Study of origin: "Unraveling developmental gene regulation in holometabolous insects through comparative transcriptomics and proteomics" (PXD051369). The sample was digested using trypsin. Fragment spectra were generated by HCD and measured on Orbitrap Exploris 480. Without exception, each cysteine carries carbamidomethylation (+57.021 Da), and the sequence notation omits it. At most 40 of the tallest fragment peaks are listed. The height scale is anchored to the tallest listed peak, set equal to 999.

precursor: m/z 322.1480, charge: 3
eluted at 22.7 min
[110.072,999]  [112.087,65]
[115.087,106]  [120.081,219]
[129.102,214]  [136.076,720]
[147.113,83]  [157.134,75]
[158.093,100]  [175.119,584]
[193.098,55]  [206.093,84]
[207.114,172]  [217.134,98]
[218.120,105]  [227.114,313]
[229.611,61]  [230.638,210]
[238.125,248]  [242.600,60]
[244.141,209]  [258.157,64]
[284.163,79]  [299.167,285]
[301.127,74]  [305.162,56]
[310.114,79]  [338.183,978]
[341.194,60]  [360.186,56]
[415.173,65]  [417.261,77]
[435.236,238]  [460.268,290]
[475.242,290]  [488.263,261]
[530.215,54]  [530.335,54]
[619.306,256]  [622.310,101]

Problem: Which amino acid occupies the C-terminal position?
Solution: It is arginine (R).

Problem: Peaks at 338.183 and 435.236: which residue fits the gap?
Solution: The separation is 97.053, consistent with proline (P) at residue mass 97.053.

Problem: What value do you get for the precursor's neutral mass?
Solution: Neutral mass: 963.422 Da; formula: (m/z − 1.00728) × 3.

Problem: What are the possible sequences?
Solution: GYHGDPYR
Confidence: probable

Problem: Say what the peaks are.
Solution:
110.07 → imm H
112.09 → imm R-NH3
136.08 → imm Y
158.09 → y1-NH3
175.12 → y1
193.10 → a2
218.12 → y3++
310.11 → int HGD
338.18 → y2
415.17 → b4
435.24 → y3
Probable second peptide in the scan: SRPFHYR (3+), giving b2 244.14, b3 341.19, y3 475.24, b4 488.26, y4 622.31